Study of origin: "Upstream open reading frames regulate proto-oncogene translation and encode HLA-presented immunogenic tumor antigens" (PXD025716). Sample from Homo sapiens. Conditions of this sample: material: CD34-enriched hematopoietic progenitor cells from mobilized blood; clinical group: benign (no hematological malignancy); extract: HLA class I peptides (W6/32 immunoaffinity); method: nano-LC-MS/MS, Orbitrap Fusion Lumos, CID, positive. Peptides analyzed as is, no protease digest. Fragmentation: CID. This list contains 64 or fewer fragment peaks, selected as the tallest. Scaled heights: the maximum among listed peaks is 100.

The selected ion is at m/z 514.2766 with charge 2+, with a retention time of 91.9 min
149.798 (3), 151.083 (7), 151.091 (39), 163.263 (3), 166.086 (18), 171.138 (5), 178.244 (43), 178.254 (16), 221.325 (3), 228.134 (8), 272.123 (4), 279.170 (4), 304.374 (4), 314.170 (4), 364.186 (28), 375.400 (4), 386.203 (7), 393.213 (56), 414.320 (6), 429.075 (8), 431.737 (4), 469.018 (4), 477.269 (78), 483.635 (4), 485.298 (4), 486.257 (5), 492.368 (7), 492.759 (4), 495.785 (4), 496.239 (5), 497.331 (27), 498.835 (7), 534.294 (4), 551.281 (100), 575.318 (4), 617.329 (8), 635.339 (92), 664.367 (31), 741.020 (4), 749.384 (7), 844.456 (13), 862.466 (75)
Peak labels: 551.281 y5; 635.339 b6; 477.269 b4; 862.466 b8; 393.213 y3; 664.367 y6; 364.186 b3; 166.086 y1; 844.456 b8-H2O; 617.329 b6-H2O; 228.134 int. NL; 749.384 b7; 386.203 int. IGTN; 534.294 b5; 279.170 y2
Candidate peptides: {"SYLIGTNLF": "uncertain, 50%", "SYLIGTNIF": "uncertain, 50%"}
Leucine and isoleucine cannot be told apart here.
Measured neutral mass: 1026.539 Da